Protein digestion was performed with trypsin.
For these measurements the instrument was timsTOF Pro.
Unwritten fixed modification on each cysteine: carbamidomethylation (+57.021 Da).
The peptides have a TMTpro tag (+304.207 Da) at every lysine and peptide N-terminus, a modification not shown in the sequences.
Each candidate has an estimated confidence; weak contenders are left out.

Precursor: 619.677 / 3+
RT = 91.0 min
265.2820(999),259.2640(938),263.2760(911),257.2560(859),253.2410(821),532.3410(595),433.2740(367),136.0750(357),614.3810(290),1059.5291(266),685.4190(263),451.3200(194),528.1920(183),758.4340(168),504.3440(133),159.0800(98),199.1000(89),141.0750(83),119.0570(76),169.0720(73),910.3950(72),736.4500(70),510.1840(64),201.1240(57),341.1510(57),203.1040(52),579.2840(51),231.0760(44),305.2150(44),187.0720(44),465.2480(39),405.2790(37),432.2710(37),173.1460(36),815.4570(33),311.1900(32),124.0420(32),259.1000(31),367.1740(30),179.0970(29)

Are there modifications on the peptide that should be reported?
No, nothing to report.

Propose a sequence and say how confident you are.
1) QVPEGEDIAYK [secure, 99%]

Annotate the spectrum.
y1 = 451.3200; y2 = 614.3810; y3 = 685.4190; b1 = 433.2740; b2 = 532.3410; b4 = 758.4340; b5 = 815.4570; b7 = 1059.5291; a1 = 405.2790; a2 = 504.3440; PEGED internal = 528.1920; imm. Y = 136.0750; intact tag = 305.2150

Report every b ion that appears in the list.
b1, b2, b4, b5 and b7.

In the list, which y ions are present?
y1, y2 and y3.